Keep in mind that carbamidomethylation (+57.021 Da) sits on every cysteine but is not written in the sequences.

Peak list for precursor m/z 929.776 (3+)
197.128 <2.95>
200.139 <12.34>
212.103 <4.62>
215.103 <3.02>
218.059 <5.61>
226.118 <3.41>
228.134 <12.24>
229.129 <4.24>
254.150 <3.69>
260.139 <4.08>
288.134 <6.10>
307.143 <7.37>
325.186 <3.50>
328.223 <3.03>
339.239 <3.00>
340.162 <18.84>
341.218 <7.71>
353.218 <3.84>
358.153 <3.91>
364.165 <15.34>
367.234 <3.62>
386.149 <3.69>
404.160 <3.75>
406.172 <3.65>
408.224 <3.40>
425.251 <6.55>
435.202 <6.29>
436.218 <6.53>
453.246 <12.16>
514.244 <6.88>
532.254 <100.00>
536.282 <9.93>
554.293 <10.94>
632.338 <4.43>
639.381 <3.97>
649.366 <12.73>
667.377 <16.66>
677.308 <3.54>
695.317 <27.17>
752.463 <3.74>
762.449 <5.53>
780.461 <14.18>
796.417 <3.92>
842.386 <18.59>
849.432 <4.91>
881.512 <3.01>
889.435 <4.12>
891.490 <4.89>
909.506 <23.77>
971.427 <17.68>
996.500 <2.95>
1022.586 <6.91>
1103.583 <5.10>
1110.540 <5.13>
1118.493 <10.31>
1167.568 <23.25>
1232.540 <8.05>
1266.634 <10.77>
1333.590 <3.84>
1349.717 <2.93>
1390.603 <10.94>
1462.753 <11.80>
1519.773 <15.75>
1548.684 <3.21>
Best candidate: PGGQLTLLEIGCGTGTNFEFYPAGCK (confidence 0.99)
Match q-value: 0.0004
Protein match: Thiol methyltransferase 1A (TMT1A, A0A671XVH7)
Position in protein: 67-92
Observed mass: 2786.306 Da
Residues whose order the peaks leave open: P1-G3, G11-C12, G13-T14, C25-K26
Peak annotations:
197.128 <2.95> [unknown]
200.139 <12.34> [unknown]
212.103 <4.62> [b3]
215.103 <3.02> [unknown]
218.059 <5.61> [int. GC]
226.118 <3.41> [int. PAG]
228.134 <12.24> [unknown]
229.129 <4.24> [unknown]
254.150 <3.69> [unknown]
260.139 <4.08> [unknown]
288.134 <6.10> [unknown]
307.143 <7.37> [y2]
325.186 <3.50> [unknown]
328.223 <3.03> [int. LTL]
339.239 <3.00> [unknown]
340.162 <18.84> [b4]
341.218 <7.71> [unknown]
353.218 <3.84> [unknown]
358.153 <3.91> [unknown]
364.165 <15.34> [y3]
367.234 <3.62> [unknown]
386.149 <3.69> [int. PAGC]
404.160 <3.75> [unknown]
406.172 <3.65> [unknown]
408.224 <3.40> [unknown]
425.251 <6.55> [a5]
435.202 <6.29> [y4]
436.218 <6.53> [b5-NH3]
453.246 <12.16> [b5]
514.244 <6.88> [unknown]
532.254 <100.00> [y5]
536.282 <9.93> [b6-H2O]
554.293 <10.94> [b6]
632.338 <4.43> [unknown]
639.381 <3.97> [a7]
649.366 <12.73> [b7-H2O]
667.377 <16.66> [b7]
677.308 <3.54> [unknown]
695.317 <27.17> [y6]
752.463 <3.74> [a8]
762.449 <5.53> [b8-H2O]
780.461 <14.18> [b8]
796.417 <3.92> [unknown]
842.386 <18.59> [y7]
849.432 <4.91> [unknown]
881.512 <3.01> [a9]
889.435 <4.12> [unknown]
891.490 <4.89> [b9-H2O]
909.506 <23.77> [b9]
971.427 <17.68> [y8]
996.500 <2.95> [unknown]
1022.586 <6.91> [b10]
1103.583 <5.10> [unknown]
1110.540 <5.13> [unknown]
1118.493 <10.31> [y9]
1167.568 <23.25> [unknown]
1232.540 <8.05> [y10]
1266.634 <10.77> [unknown]
1333.590 <3.84> [y11]
1349.717 <2.93> [unknown]
1390.603 <10.94> [y12]
1462.753 <11.80> [unknown]
1519.773 <15.75> [unknown]
1548.684 <3.21> [y14]

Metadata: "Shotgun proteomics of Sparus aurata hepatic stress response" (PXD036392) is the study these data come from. Species: Sparus aurata. Proteins were cut into peptides with trypsin. Instrument = Q Exactive.